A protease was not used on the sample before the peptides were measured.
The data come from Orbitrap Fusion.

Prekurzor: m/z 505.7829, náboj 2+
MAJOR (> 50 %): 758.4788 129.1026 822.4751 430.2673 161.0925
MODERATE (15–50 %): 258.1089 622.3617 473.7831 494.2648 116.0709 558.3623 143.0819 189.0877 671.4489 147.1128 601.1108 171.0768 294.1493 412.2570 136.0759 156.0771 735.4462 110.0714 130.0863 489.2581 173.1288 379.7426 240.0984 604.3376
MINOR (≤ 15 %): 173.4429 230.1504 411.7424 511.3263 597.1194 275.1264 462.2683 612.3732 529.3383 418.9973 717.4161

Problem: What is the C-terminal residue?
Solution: Lysine, K.

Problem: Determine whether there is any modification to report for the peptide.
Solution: Yes. Modification(s): oxidation on M8.

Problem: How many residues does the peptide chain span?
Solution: 9 residues long.

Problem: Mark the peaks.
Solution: 147.1128 (y1); 294.1493 (y2); 494.2648 (y4); 622.3617 (y5); 735.4462 (y6); 822.4751 (y7); 411.7424 (y7^2+); 462.2683 (y8^2+); 189.0877 (b2); 604.3376 (b6); 717.4161 (b7); 129.1026 (y1-H2O); 130.0863 (y1-NH3); 230.1504 (y2-CH4SO); 430.2673 (y4-CH4SO); 558.3623 (y5-CH4SO); 671.4489 (y6-CH4SO); 758.4788 (y7-CH4SO); 379.7426 (y7-CH4SO^2+); 171.0768 (b2-H2O); 258.1089 (b3-H2O); 161.0925 (a2); 473.7831 (parent-CH4SO^2+)

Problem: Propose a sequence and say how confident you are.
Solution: STSLKSIM(ox)K (very high, 99%)

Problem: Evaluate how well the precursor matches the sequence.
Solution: The computed m/z is 505.7812; the error is therefore +3.4 ppm.

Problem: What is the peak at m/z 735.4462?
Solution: The peak at m/z 735.4462 is assigned to y6, which represents the last 6 residues (LKSIMK), charge 1+.

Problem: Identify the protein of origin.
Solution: KN motif and ankyrin repeat domain-containing protein 4 (KANK4, Q5T7N3), residues 638 to 646.

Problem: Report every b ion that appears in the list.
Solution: b2, b6 and b7.